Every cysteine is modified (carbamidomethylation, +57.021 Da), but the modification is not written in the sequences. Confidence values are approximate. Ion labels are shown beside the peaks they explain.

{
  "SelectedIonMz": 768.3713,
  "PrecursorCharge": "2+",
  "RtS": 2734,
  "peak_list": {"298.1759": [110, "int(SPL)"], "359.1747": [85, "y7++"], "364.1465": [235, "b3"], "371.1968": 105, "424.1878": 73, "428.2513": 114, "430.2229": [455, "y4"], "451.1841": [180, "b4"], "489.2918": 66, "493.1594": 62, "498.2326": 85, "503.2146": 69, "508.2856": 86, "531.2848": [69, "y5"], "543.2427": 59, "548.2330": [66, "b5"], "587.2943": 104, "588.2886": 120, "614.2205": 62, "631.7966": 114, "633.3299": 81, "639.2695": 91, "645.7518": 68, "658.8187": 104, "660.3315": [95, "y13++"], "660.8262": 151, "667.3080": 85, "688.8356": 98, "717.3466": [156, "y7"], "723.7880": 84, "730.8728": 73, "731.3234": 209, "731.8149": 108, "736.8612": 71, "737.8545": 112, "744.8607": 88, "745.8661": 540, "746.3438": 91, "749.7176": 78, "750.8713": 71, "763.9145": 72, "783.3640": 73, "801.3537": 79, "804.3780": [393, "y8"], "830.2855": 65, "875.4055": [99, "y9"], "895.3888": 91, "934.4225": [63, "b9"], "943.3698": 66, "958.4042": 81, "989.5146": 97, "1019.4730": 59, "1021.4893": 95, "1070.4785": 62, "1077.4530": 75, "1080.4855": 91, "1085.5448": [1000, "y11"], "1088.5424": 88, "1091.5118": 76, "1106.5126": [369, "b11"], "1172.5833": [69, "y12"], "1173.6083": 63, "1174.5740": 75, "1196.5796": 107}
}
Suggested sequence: SEFSPLASN(+0.98)ATPEGK (probable, 90%)
Modifications: deamidation on N9 | Formula: C66H102N16O26 | Theoretical neutral mass: 1534.7151 Da | Intensity explained: 42% | Cleavages seen: 10 of 14 | Measured neutral mass: 1534.728 Da | Residues whose order the peaks leave open: S1-E2, P12-K15

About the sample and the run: The sample was taken from Flavobacterium johnsoniae. The protease here was trypsin. Which instrument? timsTOF Pro.